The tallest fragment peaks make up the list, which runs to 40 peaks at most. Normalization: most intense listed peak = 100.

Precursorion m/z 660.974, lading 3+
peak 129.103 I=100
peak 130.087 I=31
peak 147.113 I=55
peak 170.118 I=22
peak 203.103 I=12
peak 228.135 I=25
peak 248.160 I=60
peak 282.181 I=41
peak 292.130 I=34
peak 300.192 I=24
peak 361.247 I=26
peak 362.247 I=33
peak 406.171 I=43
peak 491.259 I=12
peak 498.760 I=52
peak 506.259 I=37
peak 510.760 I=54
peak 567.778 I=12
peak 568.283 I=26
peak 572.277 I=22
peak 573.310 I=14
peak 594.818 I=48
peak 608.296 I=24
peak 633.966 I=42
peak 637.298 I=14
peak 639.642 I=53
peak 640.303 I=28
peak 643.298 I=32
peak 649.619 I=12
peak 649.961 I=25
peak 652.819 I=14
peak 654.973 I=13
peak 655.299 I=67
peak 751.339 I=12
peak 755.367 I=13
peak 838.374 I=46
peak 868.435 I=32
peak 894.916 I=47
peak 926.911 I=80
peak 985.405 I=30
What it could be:
#1 KPDREEIQM(+15.99)SNMGSNTK, probability 99%
Modifications: oxidation on M9
Formula: C78H133N25O31S2
Calculated monoisotopic mass: 1979.9041 Da
Explained intensity: 53%
Cleavages seen: 9 of 16
Source protein: Catenin delta-1 (CTNND1, O60716)
Species: Homo sapiens
Neutral mass: 1979.900 Da
Order not shown by the fragments: P2-E6, I7-Q8, G13-N15
Peak labels:
m/z 129.10: y1-H2O
m/z 130.09: y1-NH3
m/z 147.11: y1
m/z 248.16: y2
m/z 498.76: b8 2+
m/z 506.26: y5
m/z 572.28: b9 2+
m/z 637.30: y6
m/z 639.64: parent-CH4SO 3+
m/z 654.97: parent-H2O 3+
m/z 655.30: parent-NH3 3+
m/z 751.34: y7
m/z 755.37: b6
m/z 838.37: y8
m/z 894.92: y16-CH4SO 2+
m/z 926.91: y16 2+
m/z 985.41: y9

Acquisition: The biological material was derived from Homo sapiens. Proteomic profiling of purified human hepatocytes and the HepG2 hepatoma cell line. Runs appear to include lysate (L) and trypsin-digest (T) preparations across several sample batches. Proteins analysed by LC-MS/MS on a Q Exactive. Protein cleavage by trypsin. Frag. method: HCD.